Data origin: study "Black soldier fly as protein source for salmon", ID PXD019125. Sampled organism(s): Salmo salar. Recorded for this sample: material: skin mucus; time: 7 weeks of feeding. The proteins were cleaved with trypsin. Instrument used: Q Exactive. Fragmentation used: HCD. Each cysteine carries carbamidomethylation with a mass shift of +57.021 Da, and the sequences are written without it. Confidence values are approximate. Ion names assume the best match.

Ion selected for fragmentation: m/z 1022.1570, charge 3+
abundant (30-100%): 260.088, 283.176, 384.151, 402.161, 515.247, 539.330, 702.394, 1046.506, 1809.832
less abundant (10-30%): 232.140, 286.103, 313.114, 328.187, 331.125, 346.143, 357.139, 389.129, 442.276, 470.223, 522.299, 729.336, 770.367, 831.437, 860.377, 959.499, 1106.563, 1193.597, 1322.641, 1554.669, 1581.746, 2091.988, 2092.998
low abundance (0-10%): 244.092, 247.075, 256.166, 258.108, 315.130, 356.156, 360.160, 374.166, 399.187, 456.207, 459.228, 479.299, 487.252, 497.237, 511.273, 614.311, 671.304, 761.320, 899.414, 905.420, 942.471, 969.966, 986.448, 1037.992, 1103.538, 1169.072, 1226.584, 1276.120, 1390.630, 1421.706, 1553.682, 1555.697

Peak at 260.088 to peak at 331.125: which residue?
Peak-to-peak difference 71.037; matches alanine (A), residue mass 71.037.

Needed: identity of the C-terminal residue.
The residue is arginine (R).

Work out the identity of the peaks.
[(232.14, "y2"), (244.09, "GDA internal"), (247.08, "DM internal"), (256.17, "AAI internal"), (258.11, "QE internal"), (260.09, "b3"), (283.18, "PGK internal"), (313.11, "b4-H2O"), (315.13, "GDAA internal"), (328.19, "IVD internal"), (331.13, "b4"), (346.14, "VDM internal"), (360.16, "DMI internal"), (374.17, "a5"), (384.15, "b5-H2O"), (389.13, "PMC internal"), (402.16, "b5"), (442.28, "y4"), (459.23, "IVDM internal"), (487.25, "a6"), (497.24, "b6-H2O"), (511.27, "PGKPM internal"), (515.25, "b6"), (522.30, "y5-NH3"), (539.33, "y5"), (614.31, "b7"), (671.30, "PGKPMC internal"), (702.39, "y6"), (729.34, "b8"), (831.44, "y7"), (860.38, "b9"), (905.42, "y15 2+"), (942.47, "y8-NH3"), (959.50, "y8"), (1037.99, "y18-NH3 2+"), (1046.51, "y18 2+"), (1106.56, "y9"), (1193.60, "y10"), (1322.64, "y11"), (1421.71, "y12"), (1581.75, "y13"), (1809.83, "y15"), (2091.99, "y18"), (2093.00, "y18 isotope")]

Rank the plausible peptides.
SGDAAIVDMIPGKPMCVESFQEYPPLGR, 99%